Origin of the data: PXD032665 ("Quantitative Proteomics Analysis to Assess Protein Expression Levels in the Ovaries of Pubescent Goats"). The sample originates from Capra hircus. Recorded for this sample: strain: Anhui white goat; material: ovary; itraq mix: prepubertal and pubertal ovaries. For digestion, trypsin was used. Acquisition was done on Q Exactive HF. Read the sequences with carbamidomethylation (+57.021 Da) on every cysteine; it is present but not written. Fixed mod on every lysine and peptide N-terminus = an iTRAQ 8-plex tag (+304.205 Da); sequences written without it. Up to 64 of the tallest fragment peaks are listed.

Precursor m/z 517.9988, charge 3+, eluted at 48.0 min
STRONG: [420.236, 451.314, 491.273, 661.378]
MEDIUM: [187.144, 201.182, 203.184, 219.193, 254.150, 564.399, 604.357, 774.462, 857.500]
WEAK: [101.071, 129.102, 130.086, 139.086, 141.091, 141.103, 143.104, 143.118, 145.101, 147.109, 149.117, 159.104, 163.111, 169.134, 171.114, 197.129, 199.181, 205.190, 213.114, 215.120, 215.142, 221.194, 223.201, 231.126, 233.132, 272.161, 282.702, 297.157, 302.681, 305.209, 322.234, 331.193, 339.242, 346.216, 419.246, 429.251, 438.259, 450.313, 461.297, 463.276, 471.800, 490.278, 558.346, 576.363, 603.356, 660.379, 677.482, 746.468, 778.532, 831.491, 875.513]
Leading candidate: DALGITLIK
Reliability: almost certain
Close rivals: -
Precursor error: -7.2 ppm; Share of listed intensity explained: 66%; Cleavages seen: 8 of 8; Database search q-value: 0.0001; Precursor neutral mass: 1550.975 Da; Order not shown by the fragments: none
What each peak is: LG-CO internal = 143.118, LG internal = 171.114, GIT-H2O internal = 254.150, GIT internal = 272.161, y2 2+ = 282.702, cleaved tag = 305.209, y3 2+ = 339.242, b1 = 420.236, y1 = 451.314, a2 = 463.276, b2 = 491.273, y2 = 564.399, a3 = 576.363, b3 = 604.357, b4 = 661.378, y3 = 677.482, a5 = 746.468, b5 = 774.462, y4 = 778.532, b6-H2O = 857.500, b6 = 875.513